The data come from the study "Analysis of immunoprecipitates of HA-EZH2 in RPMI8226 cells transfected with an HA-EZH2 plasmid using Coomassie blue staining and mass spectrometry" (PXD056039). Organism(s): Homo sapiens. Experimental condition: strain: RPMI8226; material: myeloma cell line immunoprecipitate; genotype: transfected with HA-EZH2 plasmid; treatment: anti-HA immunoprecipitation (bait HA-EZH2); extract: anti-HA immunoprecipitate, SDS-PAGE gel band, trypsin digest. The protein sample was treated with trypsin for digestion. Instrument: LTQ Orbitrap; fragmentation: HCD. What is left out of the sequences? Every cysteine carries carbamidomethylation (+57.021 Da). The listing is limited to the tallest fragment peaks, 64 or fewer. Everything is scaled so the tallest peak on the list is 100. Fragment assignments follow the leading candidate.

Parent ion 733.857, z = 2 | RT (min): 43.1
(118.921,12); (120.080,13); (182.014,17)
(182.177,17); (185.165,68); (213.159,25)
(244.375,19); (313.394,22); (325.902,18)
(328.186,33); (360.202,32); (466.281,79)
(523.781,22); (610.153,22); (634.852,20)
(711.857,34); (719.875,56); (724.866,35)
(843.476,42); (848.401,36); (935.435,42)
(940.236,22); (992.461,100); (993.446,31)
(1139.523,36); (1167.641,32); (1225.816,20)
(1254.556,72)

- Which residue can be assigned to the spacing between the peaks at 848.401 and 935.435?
  They sit 87.034 apart, and that matches serine (S) (residue mass 87.032).

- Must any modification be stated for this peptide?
  Modifications to report: none.

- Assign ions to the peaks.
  {"360.202": "y3 +GQR", "848.401": "y7", "935.435": "y8 +S", "992.461": "y9 +G", "1139.523": "y10 +F", "1254.556": "y11 +D", "213.159": "b2 +IV", "328.186": "b3 +D", "185.165": "a2", "120.080": "imm(F)"}

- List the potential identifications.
  #1 IVDFGSSCQLGQR: 99%

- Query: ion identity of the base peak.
  That peak, m/z 992.461, is y9: the last 9 residues (GSSCQLGQR), charge 1+.

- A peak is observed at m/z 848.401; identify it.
  The identity of the m/z 848.401 peak is y7: the last 7 residues (SCQLGQR), charge 1+.